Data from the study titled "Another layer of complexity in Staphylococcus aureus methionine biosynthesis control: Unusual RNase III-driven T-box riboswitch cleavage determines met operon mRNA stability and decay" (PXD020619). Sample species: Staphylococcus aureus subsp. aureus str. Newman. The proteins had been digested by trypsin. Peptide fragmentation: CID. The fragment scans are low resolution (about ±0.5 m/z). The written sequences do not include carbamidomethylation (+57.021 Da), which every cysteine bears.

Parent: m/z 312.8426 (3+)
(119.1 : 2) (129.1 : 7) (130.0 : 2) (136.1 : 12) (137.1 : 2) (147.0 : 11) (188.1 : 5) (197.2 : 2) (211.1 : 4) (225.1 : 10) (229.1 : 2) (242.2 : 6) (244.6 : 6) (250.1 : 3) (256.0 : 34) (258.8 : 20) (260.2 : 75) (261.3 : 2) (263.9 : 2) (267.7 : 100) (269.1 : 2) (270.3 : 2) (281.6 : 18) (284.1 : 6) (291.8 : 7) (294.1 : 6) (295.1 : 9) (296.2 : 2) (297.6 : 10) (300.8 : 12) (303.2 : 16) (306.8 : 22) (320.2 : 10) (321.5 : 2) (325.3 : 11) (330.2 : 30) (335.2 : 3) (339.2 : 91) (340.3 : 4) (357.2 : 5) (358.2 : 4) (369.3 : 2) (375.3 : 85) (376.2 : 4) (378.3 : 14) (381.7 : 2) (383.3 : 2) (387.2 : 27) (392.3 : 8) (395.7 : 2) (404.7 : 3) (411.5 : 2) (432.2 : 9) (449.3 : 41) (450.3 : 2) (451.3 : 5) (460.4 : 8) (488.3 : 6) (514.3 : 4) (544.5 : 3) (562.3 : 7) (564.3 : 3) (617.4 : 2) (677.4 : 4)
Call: YRELDLK
Match confidence: very high, 98%
Monoisotopic mass: 935.5076 Da | Precursor mass error: -1.8 ppm | Bonds covered: 6 of 6 | Observed mass: 935.506 Da | Residues the ladder does not order: none
Annotated peaks: y1-H2O 129.1, imm Y 136.1, y1 147.0, b3++ 225.1, y2-H2O 242.2, y6+++ 258.8, y2 260.2, b4++ 281.6, b2-NH3 303.2, prec-H2O+++ 306.8, b2 320.2, b5-H2O++ 330.2, b5++ 339.2, y3-H2O 357.2, y3 375.3, y3 isotope 376.2, y6-H2O++ 378.3, b3-NH3 432.2, b3 449.3, b3 isotope 450.3, y4 488.3, b4 562.3, y5 617.4, b5 677.4